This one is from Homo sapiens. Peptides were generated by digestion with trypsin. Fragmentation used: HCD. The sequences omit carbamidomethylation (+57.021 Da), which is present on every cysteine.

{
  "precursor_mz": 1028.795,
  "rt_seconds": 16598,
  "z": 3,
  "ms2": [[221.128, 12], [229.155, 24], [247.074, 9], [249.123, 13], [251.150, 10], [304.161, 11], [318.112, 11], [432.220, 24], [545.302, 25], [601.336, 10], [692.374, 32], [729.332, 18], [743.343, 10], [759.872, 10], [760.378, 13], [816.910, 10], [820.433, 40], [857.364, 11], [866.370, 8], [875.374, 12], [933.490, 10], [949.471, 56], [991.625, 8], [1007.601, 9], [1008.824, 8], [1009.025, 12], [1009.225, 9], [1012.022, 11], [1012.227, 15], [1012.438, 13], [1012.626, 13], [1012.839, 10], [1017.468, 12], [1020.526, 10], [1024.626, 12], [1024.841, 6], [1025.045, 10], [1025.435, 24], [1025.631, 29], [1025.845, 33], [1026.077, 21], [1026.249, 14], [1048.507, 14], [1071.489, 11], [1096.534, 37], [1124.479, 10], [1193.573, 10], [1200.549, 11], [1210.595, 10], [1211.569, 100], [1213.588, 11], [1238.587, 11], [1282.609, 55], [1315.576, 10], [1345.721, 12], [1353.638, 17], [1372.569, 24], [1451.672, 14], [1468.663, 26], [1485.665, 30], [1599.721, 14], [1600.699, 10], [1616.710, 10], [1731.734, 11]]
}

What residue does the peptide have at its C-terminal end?
The residue is arginine (R).

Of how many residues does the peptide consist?
Number of residues: 26.

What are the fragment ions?
y2 +ER 304.161
y3 +Q 432.220
y4 +L 545.302
y5 +F 692.374
y6 +Q 820.433
y7 +E 949.471
y8 +F 1096.534
y9 +N[Deamidated] 1211.569
y10 +A 1282.609
y11 +A 1353.638
y12 +D 1468.663
y13 +M 1599.721
b2 +FT 249.123
b7 875.374
b9 +PV 1071.489
b10 +E 1200.549
b11 +D 1315.576
b12 +G 1372.569
b13 +I 1485.665
b13 2+ 743.343
b14 +M 1616.710
b15 +D 1731.734
b15 2+ 866.370
y9-H2O 1193.573
b7-H2O 857.364
b20-NH3 2+ 1124.479
a2 221.128
internal MD 247.074
internal MDA 318.112

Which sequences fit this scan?
  FTLDCTHPVEDGIMDAAN[Deamidated]FEQFLQER | high

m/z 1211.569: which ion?
m/z 1211.569 is assigned as y9, that is, the last 9 residues (NFEQFLQER), charge 1+.